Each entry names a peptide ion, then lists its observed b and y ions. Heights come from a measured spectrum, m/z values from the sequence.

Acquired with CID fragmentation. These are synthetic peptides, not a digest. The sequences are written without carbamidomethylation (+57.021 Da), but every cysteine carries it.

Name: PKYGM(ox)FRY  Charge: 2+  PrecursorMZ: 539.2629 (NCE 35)
182.081;359 [y1]
226.155;2947 [b2]
297.141;56 [b5++]
338.182;168 [y2]
345.157;23 [y5++]
389.218;1636 [b3]
426.689;235 [y6++]
446.240;174 [b4]
448.726;1827 [b7++]
485.251;517 [y3]
490.737;3789 [y7++]
593.275;148 [b5]
632.286;297 [y4]
689.308;2893 [y5]
740.344;106 [b6]
852.371;10000 [y6]
896.445;306 [b7]
980.466;323 [y7]

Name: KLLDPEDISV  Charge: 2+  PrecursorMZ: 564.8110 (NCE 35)
205.118;3455 [y2]
242.186;93 [b2]
284.179;11 [b5++]
318.202;416 [y3]
355.270;1356 [b3]
406.213;75 [b7++]
433.229;254 [y4]
462.755;1241 [b8++]
470.297;3450 [b4]
506.271;8345 [b9++]
659.325;3240 [y6]
696.393;435 [b6]
774.352;1724 [y7]
811.420;1393 [b7]
887.436;207 [y8]
924.504;10000 [b8]
1000.520;24 [y9]
1011.536;2603 [b9]

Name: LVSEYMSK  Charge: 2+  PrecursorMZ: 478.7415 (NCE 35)
147.113;17 [y1]
213.160;1992 [b2]
234.145;80 [y2]
300.192;120 [b3]
365.185;68 [y3]
372.665;36 [y6++]
422.199;21 [y7++]
429.234;86 [b4]
528.249;228 [y4]
592.298;54 [b5]
657.291;242 [y5]
723.338;108 [b6]
744.323;10000 [y6]
810.370;57 [b7]
843.392;245 [y7]

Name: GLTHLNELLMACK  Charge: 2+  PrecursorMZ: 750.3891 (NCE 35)
272.160;334 [b3]
307.143;1912 [y2]
368.198;35 [y6++]
378.181;2231 [y3]
383.198;561 [b7++]
409.219;1144 [b4]
496.282;559 [b9++]
509.221;4182 [y4]
522.303;4297 [b5]
546.283;1221 [y9++]
597.321;751 [b11++]
614.812;9863 [y10++]
622.305;2559 [y5]
636.346;3235 [b6]
665.336;7319 [y11++]
677.336;745 [b12++]
721.878;3325 [y12++]
735.389;3416 [y6]
765.389;1000 [b7]
864.432;1760 [y7]
878.473;2288 [b8]
978.475;10000 [y8]
991.557;4282 [b9]
1091.559;5049 [y9]
1122.598;3352 [b10]
1193.635;2830 [b11]
1228.618;906 [y10]
1329.665;471 [y11]
1353.665;1036 [b12]

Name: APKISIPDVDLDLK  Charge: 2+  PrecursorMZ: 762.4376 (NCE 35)
260.197;881 [y2]
297.192;760 [b3]
354.226;22 [b7++]
375.224;162 [y3]
409.219;80 [y7++]
410.276;2032 [b4]
461.274;76 [b9++]
488.308;930 [y4]
497.308;780 [b5]
514.287;6 [y9++]
518.787;9 [b10++]
575.329;258 [b11++]
603.335;429 [y5]
610.392;5356 [b6]
614.345;24 [y11++]
632.843;173 [b12++]
678.393;7852 [y12++]
689.385;94 [b13++]
702.403;1001 [y6]
707.445;79 [b7]
726.919;1064 [y13++]
817.430;229 [y7]
822.472;526 [b8]
914.483;10000 [y8]
921.540;235 [b9]
1027.567;1331 [y9]
1036.567;652 [b10]
1114.599;6128 [y10]
1149.651;174 [b11]
1227.683;2380 [y11]
1264.678;1809 [b12]
1355.778;372 [y12]
1377.762;345 [b13]
1452.831;3 [y13]

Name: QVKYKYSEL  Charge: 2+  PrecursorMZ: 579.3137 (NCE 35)
228.134;2971 [b2]
260.150;962 [b4++]
261.145;1400 [y2]
320.171;1142 [y5++]
324.197;365 [b5++]
356.229;771 [b3]
401.703;574 [y6++]
465.750;7876 [y7++]
511.240;3704 [y4]
515.284;10000 [y8++]
519.293;1257 [b4]
639.335;1016 [y5]
647.388;1401 [b5]
802.398;2644 [y6]
897.483;651 [b7]
930.493;2759 [y7]
1026.526;617 [b8]
1029.562;391 [y8]

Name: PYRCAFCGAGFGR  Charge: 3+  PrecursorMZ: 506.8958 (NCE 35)
175.119;486 [y1]
190.108;114 [y3++]
209.116;84 [b3++]
232.140;1104 [y2]
254.137;388 [y5++]
261.123;441 [b2]
289.131;460 [b4++]
362.663;2340 [y7++]
379.209;2253 [y3]
398.184;3123 [b6++]
417.224;1093 [b3]
436.198;6675 [y8++]
436.230;6675 [y4]
471.716;1514 [y9++]
478.199;10000 [b7++]
542.229;1907 [b9++]
551.732;736 [y10++]
564.289;7686 [y6]
577.255;743 [b4]
629.782;3411 [y11++]
648.292;1426 [b5]
672.784;700 [b12++]
711.314;1948 [y12++]
724.320;4292 [y7]
795.361;2153 [b6]
871.388;410 [y8]
955.391;140 [b7]
1012.413;107 [b8]

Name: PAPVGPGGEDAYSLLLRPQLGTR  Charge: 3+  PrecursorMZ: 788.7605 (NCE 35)
266.150;189 [b3]
333.188;25 [y3]
336.195;18 [y6++]
365.218;414 [b4]
414.246;19 [y7++]
422.240;787 [b5]
446.272;25 [y4]
470.788;40 [y8++]
519.293;49 [b6]
527.330;107 [y9++]
574.331;34 [y5]
576.314;110 [b7]
633.336;47 [b8]
671.383;142 [y6]
708.920;205 [y12++]
744.438;1227 [y13++]
801.952;585 [y14++]
827.485;25 [y7]
847.449;55 [b17++]
866.473;460 [y15++]
877.405;113 [b10]
894.984;820 [y16++]
895.975;334 [b18++]
923.495;431 [y17++]
940.569;42 [y8]
972.021;9229 [y18++]
1000.532;10000 [y19++]
1016.547;19 [b20++]
1045.057;42 [b21++]
1050.066;1390 [y20++]
1053.653;59 [y9]
1095.581;132 [b22++]
1098.592;4778 [y21++]
1111.505;26 [b12]
1134.111;242 [y22++]
1166.737;34 [y10]
1311.622;15 [b14]

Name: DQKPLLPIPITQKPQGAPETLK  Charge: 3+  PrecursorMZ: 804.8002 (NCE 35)
235.124;3 [b4++]
244.093;140 [b2]
260.197;13 [y2]
294.174;20 [y5++]
358.203;18 [y7++]
361.245;66 [y3]
372.188;124 [b3]
396.734;10 [b7++]
422.232;31 [y8++]
453.276;45 [b8++]
469.241;30 [b4]
470.759;162 [y9++]
490.287;2 [y4]
501.803;6 [b9++]
534.806;208 [y10++]
558.345;5 [b10++]
582.325;64 [b5]
587.340;204 [y5]
598.835;14 [y11++]
608.869;16 [b11++]
649.359;135 [y12++]
658.377;31 [y6]
672.898;39 [b12++]
695.409;603 [b6]
705.901;23 [y13++]
715.398;80 [y7]
736.945;102 [b13++]
754.428;1254 [y14++]
785.472;5 [b14++]
792.461;64 [b7]
810.970;23 [y15++]
843.457;23 [y8]
849.501;1 [b15++]
859.496;3323 [y16++]
878.012;30 [b16++]
905.545;393 [b8]
913.530;91 [b17++]
916.038;577 [y17++]
940.510;1187 [y9]
972.580;218 [y18++]
1002.598;13 [b9]
1021.106;10000 [y19++]
1026.578;143 [b19++]
1068.605;193 [y10]
1077.102;60 [b20++]
1085.154;299 [y20++]
1115.682;78 [b10]
1133.644;122 [b21++]
1149.183;1 [y21++]
1196.663;39 [y11]
1216.730;55 [b11]
1297.711;79 [y12]
1344.789;83 [b12]
1410.795;17 [y13]
1472.884;26 [b13]
1507.848;194 [y14]
1620.932;2 [y15]
1717.985;22 [y16]
1831.069;2 [y17]

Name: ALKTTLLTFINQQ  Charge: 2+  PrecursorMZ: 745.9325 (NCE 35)
275.135;511 [y2]
313.223;349 [b3]
371.247;201 [b7++]
389.178;4399 [y3]
414.271;477 [b4]
495.305;81 [b9++]
502.262;1349 [y4]
515.319;850 [b5]
551.847;226 [b10++]
608.869;869 [b11++]
628.403;5298 [b6]
649.330;6021 [y5]
653.872;850 [y11++]
672.898;3198 [b12++]
710.414;693 [y12++]
741.487;182 [b7]
750.378;171 [y6]
842.535;8354 [b8]
863.462;3972 [y7]
976.546;1218 [y8]
989.603;3132 [b9]
1077.594;464 [y9]
1102.687;10000 [b10]
1178.642;1016 [y10]
1216.730;2303 [b11]
1306.737;218 [y11]
1344.789;1151 [b12]

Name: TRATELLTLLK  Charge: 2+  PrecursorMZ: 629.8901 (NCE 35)
258.156;312 [b2]
260.197;1975 [y2]
280.145;12 [b5++]
294.210;36 [y5++]
329.193;99 [b3]
336.687;12 [b6++]
373.281;976 [y3]
393.229;134 [b7++]
415.273;42 [y7++]
430.241;490 [b4]
443.753;1770 [b8++]
474.329;1674 [y4]
500.295;688 [b9++]
501.316;13 [y9++]
556.837;243 [b10++]
559.283;1698 [b5]
579.366;231 [y10++]
587.413;676 [y5]
672.367;1271 [b6]
700.497;1526 [y6]
785.452;2937 [b7]
829.539;177 [y7]
886.499;5029 [b8]
930.587;431 [y8]
999.583;10000 [b9]
1001.624;1893 [y9]
1112.667;8506 [b10]